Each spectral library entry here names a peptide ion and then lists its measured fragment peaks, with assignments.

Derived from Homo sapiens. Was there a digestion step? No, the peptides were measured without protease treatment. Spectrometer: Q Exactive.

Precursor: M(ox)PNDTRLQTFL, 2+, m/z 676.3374
120.077	26	?
132.102	7	y1
136.076	4	?
181.097	10	b2-CH4SO
221.129	8	internal TF-CO
244.111	3	?
245.095	6	b2
249.123	7	internal TF
279.170	19	y2
588.291	4	?
622.253	4	?
648.425	4	?
659.420	5	?
667.831	5	?
863.403	7	?
878.512	21	y7
908.458	6	b8-CH4SO
909.481	3	?
926.469	6	?
946.440	11	?
964.454	10	?
972.455	28	b8
976.508	4	y8-NH3
991.490	7	?
993.532	21	y8
1009.507	13	b9-CH4SO
1015.587	4	?
1055.501	32	b9-H2O
1056.487	3	?
1073.520	40	?
1090.561	7	y9-NH3
1107.585	31	y9
1127.640	4	?
1128.584	8	?
1138.562	5	?
1204.629	26	y10
1205.655	9	?
1269.646	16	?
1287.670	100	?
1333.652	25	?
Reliability: confident

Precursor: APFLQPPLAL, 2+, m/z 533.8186
120.078	8	?
127.075	6	?
132.102	60	y1
133.086	30	?
157.134	6	?
169.098	5	b2
177.113	9	?
183.149	4	internal PL-CO
203.139	47	y2
211.094	4	?
211.145	6	internal PL
239.095	5	?
245.128	9	internal PF
279.160	8	?
282.181	5	internal PLA
308.196	13	internal PPL
316.165	10	b3
358.213	10	internal PFL
379.234	30	internal PPLA
401.256	8	a4
413.276	6	y4
429.251	14	b4
446.277	9	?
450.269	10	?
486.272	18	internal PFLQ
490.268	5	?
498.262	17	?
510.328	66	y5
529.310	8	a5
557.308	100	b5
625.373	7	?
654.360	78	b6
751.418	8	b7
794.409	6	?
824.500	7	?
836.504	7	a8
864.497	55	b8
935.533	31	b9
1065.657	13	?
1067.560	23	?
Reliability: confident

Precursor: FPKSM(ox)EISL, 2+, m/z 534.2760
120.077	16	?
129.102	3	?
132.102	14	y1
173.128	6	?
201.123	5	y2-H2O
217.134	4	a2
219.134	32	y2
226.156	3	?
320.717	3	?
373.223	3	b3
395.195	3	?
503.290	3	?
589.271	3	?
607.293	3	b5
672.333	7	b6-CH4SO
674.351	10	?
702.353	7	internal PKSM(ox)EI
708.344	8	?
736.333	41	b6
757.428	6	?
758.394	3	?
767.412	3	?
785.420	14	b7-CH4SO
786.412	5	?
789.376	4	?
803.415	4	?
821.414	28	?
823.394	4	?
849.416	20	b7
872.452	6	b8-CH4SO
882.414	5	?
910.574	4	?
918.439	3	b8-H2O
920.476	6	y8
936.447	11	b8
936.576	4	?
953.592	11	?
979.466	6	?
1049.660	8	?
1066.674	100	?
Reliability: confident

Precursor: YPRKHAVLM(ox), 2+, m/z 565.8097
136.074	2	Imm-Y
166.053	10	y1
171.112	1	?
215.139	2	y2-CH4SO
279.137	15	y2
327.694	1	?
345.214	1	?
377.210	3	b6++
401.756	5	?
417.225	1	b3
419.754	2	?
442.736	1	?
460.776	1	?
520.805	1	?
545.320	3	b4
556.809	5	p-H2O++
586.303	1	y5
682.380	4	b5
689.411	1	?
725.415	2	?
753.421	6	b6
754.411	2	?
824.486	23	a7
852.483	40	b7
866.499	7	?
937.578	26	a8
965.567	55	b8
968.524	3	?
983.576	4	?
1048.610	3	?
1050.479	4	?
1066.617	44	?
1113.594	13	?
1130.614	100	p
Reliability: confident

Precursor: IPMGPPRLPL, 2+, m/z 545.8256
120.076	2	?
136.076	1	?
153.102	6	?
183.149	7	a2
201.105	16	internal PM-CO
211.144	8	b2
229.100	12	internal PM
229.154	5	y2
286.121	8	internal PMG
324.174	1	b3-H2O
342.185	1	b3
375.208	1	b7++
399.205	3	b4
423.737	1	?
498.340	1	y4
555.359	2	?
595.392	7	y5
652.364	1	?
684.408	3	?
692.445	34	y6
749.467	94	y7
830.453	2	?
834.510	2	?
847.465	5	?
862.501	2	b8
880.504	72	y8
890.490	6	?
929.533	1	?
944.524	4	?
959.553	3	b9
977.561	100	y9
1042.611	1	?
1045.456	2	?
1090.645	15	p
Reliability: confident